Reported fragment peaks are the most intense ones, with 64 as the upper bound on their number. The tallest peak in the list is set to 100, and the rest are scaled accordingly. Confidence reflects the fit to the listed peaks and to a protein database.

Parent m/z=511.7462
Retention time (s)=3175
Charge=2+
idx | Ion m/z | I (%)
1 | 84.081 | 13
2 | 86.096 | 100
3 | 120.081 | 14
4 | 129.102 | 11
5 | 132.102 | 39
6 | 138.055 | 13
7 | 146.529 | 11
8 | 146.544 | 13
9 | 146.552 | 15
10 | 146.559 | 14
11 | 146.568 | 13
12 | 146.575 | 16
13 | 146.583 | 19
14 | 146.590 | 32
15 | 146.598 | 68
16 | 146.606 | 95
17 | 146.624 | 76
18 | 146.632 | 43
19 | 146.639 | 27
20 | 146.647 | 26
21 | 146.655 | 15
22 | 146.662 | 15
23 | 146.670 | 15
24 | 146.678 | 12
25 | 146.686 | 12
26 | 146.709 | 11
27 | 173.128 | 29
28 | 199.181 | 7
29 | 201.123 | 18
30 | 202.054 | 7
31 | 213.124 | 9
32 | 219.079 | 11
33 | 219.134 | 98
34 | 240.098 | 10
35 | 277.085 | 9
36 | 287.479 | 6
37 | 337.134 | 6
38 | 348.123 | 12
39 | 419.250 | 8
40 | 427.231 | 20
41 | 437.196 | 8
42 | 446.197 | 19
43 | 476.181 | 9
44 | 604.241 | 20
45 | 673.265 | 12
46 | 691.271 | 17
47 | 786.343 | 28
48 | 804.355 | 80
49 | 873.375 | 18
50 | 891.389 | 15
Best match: AM(ox)EQQSISI
Confidence: likely, 75%
Alternatives: AM(ox)EQQSISL - long shot, 25%
The I/L forms fit the peaks equally well.
Precursor neutral mass: 1021.478 Da
Assigned peaks, assuming the first:
86.096	immonium L/I
132.102	y1
201.123	y2-H2O
219.079	b2
219.134	y2
277.085	int(M(ox)E)
348.123	b3
419.250	y4
476.181	b4
604.241	b5
673.265	b6-H2O
691.271	b6
786.343	b7-H2O
804.355	b7
873.375	b8-H2O
891.389	b8

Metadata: Species: Homo sapiens. Data were acquired on peptides that had not been treated with a protease. The mass spectrometer was Orbitrap Fusion.